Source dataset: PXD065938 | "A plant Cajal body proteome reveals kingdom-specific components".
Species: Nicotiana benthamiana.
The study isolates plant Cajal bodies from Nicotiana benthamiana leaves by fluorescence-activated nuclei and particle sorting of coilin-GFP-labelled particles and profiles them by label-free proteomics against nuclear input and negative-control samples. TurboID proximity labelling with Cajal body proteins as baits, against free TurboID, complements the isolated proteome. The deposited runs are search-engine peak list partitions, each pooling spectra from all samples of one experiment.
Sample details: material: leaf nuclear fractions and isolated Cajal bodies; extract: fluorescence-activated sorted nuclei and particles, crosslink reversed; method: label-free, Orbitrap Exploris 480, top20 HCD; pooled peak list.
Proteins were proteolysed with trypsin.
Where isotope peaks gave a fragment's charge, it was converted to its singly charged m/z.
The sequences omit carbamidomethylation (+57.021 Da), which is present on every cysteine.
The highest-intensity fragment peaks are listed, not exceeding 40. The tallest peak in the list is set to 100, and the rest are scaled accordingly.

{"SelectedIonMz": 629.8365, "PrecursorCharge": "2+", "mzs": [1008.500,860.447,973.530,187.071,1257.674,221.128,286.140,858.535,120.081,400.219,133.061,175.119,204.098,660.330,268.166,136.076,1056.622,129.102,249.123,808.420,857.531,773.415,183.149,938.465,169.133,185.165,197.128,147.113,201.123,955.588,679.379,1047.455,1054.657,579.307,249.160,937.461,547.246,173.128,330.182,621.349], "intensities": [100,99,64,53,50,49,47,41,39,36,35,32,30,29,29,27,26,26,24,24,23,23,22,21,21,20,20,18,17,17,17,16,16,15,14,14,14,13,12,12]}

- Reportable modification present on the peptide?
  No, none.

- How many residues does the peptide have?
  It has 11 residues.

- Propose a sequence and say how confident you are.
  DAVISLIDQER (confident)

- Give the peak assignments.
  860.447 y7 | 973.530 y8 | 187.071 b2 | 286.140 b3 | 175.119 y1 | 660.330 y5 | 773.415 y6 | 547.246 y4

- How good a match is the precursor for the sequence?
  That is an error of +1.6 ppm, since the calculated m/z is 629.8355.

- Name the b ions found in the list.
  b2 and b3.

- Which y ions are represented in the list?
  y1, y4, y5, y6, y7 and y8.

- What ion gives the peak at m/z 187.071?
  Identity of m/z 187.071: b2 - the first 2 residues (DA), charge 1+.